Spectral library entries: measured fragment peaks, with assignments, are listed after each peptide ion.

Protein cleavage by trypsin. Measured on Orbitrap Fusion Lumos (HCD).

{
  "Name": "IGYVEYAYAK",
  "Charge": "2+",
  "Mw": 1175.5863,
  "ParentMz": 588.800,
  "peaks": [[120.0808, 17], [129.1025, 10, "y(1)-H2O"], [129.4953, 6], [136.0758, 100, "imm. Y"], [171.1130, 19, "b(2)"], [175.1182, 7], [193.0969, 7], [211.8839, 6], [218.1496, 9, "y(2)"], [235.1441, 19, "internal YV-CO"], [263.1370, 8, "internal YV"], [334.1776, 7, "b(3)"], [364.1487, 7, "internal EYA"], [381.2130, 14, "y(3)"], [452.2498, 14, "y(4)"], [463.2191, 8, "internal VEYA"], [615.3130, 12, "y(5)"], [744.3555, 23, "y(6)"], [843.4230, 19, "y(7)"], [1063.5122, 27, "y(9)"]]
}
Reliability: 99%